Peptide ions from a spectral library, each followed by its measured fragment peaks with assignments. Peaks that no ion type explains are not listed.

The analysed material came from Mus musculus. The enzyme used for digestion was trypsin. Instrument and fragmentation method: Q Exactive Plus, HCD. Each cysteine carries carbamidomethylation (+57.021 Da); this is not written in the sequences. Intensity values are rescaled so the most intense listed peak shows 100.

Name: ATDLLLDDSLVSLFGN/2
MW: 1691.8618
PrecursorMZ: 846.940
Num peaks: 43
120.081 100 imm(F)
133.060 53 y1
155.081 9 b2-18
173.055 36 y2-17
173.091 8 b2
173.128 26 int SL-28
183.112 11 int SL-18
190.082 38 y2
199.180 6 int LL-28
201.122 47 int SL
205.097 17 int FG
213.159 6 int LV
227.175 12 int LL
229.117 12 int DL
233.164 11 int LF-28
261.159 9 int LF
270.107 20 b3-18
288.116 35 b3
312.154 8 int TDL-18
320.122 8 y3-17
330.165 11 int TDL
337.149 47 y3
348.191 11 int SLF
373.209 19 a4
383.192 7 b4-18
401.204 42 b4
405.214 9 int SLFG
431.172 7 int LDDS
450.235 6 y4
486.292 15 a5
496.273 11 b5-18
514.287 32 b5
537.262 9 y5
609.357 7 b6-18
627.371 16 b6
742.387 55 b7
857.433 6 b8
926.442 15 b9-18
944.455 15 b9
1039.525 13 b10-18
1156.606 7 b11
1161.577 6 y11-18
1162.571 8 y11-17
How sure: 0.99